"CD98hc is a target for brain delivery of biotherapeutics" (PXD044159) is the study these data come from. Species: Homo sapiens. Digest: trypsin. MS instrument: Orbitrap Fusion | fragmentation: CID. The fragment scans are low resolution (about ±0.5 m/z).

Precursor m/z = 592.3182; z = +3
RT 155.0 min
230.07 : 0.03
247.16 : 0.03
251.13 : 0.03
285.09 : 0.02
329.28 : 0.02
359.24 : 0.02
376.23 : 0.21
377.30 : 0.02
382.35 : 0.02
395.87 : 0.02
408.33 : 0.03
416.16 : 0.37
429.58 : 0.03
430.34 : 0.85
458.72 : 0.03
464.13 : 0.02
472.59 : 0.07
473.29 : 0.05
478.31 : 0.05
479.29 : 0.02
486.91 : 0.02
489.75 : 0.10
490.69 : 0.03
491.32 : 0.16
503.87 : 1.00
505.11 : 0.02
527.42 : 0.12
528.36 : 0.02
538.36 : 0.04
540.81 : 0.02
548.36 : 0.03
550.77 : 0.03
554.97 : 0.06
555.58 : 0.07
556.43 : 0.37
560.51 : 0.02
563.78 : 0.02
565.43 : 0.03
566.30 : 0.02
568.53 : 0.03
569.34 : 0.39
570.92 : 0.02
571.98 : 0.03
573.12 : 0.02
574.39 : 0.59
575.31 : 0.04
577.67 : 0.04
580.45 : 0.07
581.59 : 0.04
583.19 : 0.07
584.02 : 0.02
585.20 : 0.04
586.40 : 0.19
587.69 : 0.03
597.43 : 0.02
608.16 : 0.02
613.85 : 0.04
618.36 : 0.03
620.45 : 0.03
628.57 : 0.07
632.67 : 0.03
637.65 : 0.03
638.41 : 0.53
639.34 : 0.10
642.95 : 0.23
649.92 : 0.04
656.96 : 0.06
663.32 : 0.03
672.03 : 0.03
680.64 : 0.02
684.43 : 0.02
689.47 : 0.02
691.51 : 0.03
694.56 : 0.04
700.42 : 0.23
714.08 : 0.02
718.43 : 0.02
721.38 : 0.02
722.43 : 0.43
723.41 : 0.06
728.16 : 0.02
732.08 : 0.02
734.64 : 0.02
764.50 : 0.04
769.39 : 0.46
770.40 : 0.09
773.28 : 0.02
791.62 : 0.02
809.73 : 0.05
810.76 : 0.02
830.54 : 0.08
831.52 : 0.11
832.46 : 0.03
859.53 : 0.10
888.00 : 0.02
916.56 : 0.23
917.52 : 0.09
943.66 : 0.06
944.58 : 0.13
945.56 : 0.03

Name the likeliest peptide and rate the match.
- (+229.16)-TFPFHFMFDK(+229.16): near certain, 99%

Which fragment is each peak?
376.23: y1
377.30: y1 13C
430.34: b5^2
458.72: y5^2
473.29: y2-H2O
478.31: b2
479.29: b2 13C
491.32: y2
503.87: b6^2
527.42: y6^2
569.34: b7^2
586.40: prec-H2O^3
638.41: y3
639.34: y3 13C
642.95: b8^2
700.42: b9^2
722.43: b4
723.41: b4 13C
769.39: y4
770.40: y4 13C
831.52: a5
859.53: b5
916.56: y5
917.52: y5 13C

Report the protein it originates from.
Guanylate cyclase soluble subunit alpha-1 (GUCY1A1, Q02108), residues 285 to 294.